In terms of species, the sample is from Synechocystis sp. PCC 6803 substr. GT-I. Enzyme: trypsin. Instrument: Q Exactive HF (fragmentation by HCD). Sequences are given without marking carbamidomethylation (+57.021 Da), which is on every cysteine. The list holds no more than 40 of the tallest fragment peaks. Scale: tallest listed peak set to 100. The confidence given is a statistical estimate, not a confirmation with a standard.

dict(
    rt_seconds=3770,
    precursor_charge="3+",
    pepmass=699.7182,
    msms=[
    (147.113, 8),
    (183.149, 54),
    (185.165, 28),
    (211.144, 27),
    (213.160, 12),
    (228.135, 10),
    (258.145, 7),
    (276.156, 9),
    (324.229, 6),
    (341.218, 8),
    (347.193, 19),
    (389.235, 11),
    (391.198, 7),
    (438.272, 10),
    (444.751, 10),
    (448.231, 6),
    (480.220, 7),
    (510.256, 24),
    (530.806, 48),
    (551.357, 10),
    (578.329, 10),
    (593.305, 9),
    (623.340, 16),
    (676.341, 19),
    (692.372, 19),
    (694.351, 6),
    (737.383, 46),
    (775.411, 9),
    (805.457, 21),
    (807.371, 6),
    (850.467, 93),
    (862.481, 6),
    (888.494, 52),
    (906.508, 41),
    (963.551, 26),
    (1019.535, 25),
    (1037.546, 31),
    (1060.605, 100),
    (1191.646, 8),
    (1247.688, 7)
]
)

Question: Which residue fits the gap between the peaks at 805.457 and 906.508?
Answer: The spacing of 101.051 matches threonine (T), whose residue mass is 101.048.

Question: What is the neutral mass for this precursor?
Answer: Neutral mass = 3 × (m/z − 1.00728) = 2096.133 Da.

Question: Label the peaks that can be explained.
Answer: [(147.11, "y1"), (276.16, "y2"), (347.19, "y3"), (510.26, "y4"), (623.34, "y5"), (737.38, "y6"), (850.47, "y7"), (963.55, "y8"), (1060.61, "y9"), (530.81, "y9^2"), (1191.65, "y10"), (213.16, "b2"), (578.33, "b5"), (692.37, "b6"), (805.46, "b7"), (906.51, "b8"), (1037.55, "b9"), (1247.69, "b11"), (258.15, "y2-18"), (888.49, "b8-18"), (444.75, "b8-18^2"), (1019.54, "b9-18"), (185.17, "a2"), (183.15, "internal PI-28"), (211.14, "internal PI"), (228.14, "internal NL"), (324.23, "internal PIL"), (341.22, "internal ILN"), (391.20, "internal NLY"), (438.27, "internal PILN"), (480.22, "internal DLHN"), (551.36, "internal PILNL")]

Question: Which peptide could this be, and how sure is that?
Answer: LVDLHNLTMPILNLYAEK
Probability: 99%
Close rivals: none

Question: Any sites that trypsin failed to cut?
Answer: None present.

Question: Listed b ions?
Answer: b2, b5, b6, b7, b8, b9 and b11.

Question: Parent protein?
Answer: Poly(3-hydroxyalkanoate) polymerase subunit PhaC (phaC, P73390), residues 305 to 322.